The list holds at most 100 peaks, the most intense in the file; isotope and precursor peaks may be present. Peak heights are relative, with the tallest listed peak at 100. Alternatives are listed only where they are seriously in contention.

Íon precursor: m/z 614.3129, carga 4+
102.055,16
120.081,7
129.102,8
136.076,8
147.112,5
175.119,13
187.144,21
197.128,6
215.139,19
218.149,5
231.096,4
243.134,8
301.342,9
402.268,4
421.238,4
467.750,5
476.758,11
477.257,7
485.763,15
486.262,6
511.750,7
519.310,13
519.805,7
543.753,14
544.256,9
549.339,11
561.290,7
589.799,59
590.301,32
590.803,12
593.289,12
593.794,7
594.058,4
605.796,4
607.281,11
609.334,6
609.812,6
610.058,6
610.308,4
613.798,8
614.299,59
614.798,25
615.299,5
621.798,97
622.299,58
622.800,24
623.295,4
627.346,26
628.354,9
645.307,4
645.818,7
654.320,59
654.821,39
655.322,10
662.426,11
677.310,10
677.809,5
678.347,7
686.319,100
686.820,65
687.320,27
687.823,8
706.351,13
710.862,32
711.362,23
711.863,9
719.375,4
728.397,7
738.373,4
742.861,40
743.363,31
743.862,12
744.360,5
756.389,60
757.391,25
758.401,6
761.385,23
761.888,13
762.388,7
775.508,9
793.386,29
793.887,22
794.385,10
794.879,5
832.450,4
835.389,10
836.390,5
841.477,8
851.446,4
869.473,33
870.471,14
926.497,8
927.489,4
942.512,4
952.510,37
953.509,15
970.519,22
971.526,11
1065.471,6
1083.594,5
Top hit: ERLLDELTLEGVTRYM(ox)QSER (99%)
Elemental formula: C103H172N30O37S; Calculated mass: 2453.2220 Da; Error: +0.2 ppm; Explained intensity: 81%; Bonds covered: 9 of 19; Protein match: NAD-dependent protein deacetylase sirtuin-2 (Sirt2, Q8VDQ8); Location: 56-75; Organism: Mus musculus; Precursor neutral mass: 2453.222 Da
Peak identities:
102.055	a1
136.076	imm. Y
175.119	y1
187.144	internal LT-CO
197.128	internal LT-H2O
215.139	internal LT
243.134	internal EL
476.758	b8-H2O^2
477.257	b8-H2O^2 iso1
485.763	b8^2
486.262	b8^2 iso1
511.750	y8-CH4SO^2
543.753	y8^2
544.256	y8^2 iso1
561.290	y9-CH4SO^2
589.799	y10-CH4SO^2
590.301	y10-CH4SO^2 iso1
590.803	y10-CH4SO^2 iso2
593.289	y9^2
593.794	y9^2 iso1
609.334	b5-H2O
609.812	prec-H2O^4
610.058	prec-NH3^4
610.308	prec-NH3^4 iso1
621.798	y10^2
622.299	y10^2 iso1
622.800	y10^2 iso2
627.346	b5
628.354	b5 iso1
654.320	y11-CH4SO^2
654.821	y11-CH4SO^2 iso1
655.322	y11-CH4SO^2 iso2
677.310	y11-H2O^2
677.809	y11-H2O^2 iso1
686.319	y11^2
686.820	y11^2 iso1
687.320	y11^2 iso2
687.823	y11^2 iso3
710.862	y12-CH4SO^2
711.362	y12-CH4SO^2 iso1
711.863	y12-CH4SO^2 iso2
728.397	a6
738.373	b6-H2O
742.861	y12^2
743.363	y12^2 iso1
743.862	y12^2 iso2
744.360	y12^2 iso3
756.389	b6
757.391	b6 iso1
758.401	b6 iso2
761.385	y13-CH4SO^2
761.888	y13-CH4SO^2 iso1
762.388	y13-CH4SO^2 iso2
793.386	y13^2
793.887	y13^2 iso1
794.385	y13^2 iso2
841.477	a7
869.473	b7
870.471	b7 iso1
952.510	b8-H2O
953.509	b8-H2O iso1
970.519	b8
971.526	b8 iso1
1083.594	b9
Probable co-eluting peptide: ARESYVETELIFALAK/3 at m/z 614.00, with y1 147.112, y2 218.149, y4 402.268, y5 549.339, b5 607.281, y6 662.426, b6 706.351, y7 775.508, b7 835.389

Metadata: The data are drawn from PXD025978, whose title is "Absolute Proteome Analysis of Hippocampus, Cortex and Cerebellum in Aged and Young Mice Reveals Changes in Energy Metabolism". The biological source of the sample is Mus musculus. Sample details: strain: C57BL/10J; extract: SDS lysate, MED FASP LysC and trypsin digest. Protein digestion was performed with trypsin. Peptides were fragmented with HCD and the spectra were recorded on Q Exactive HF.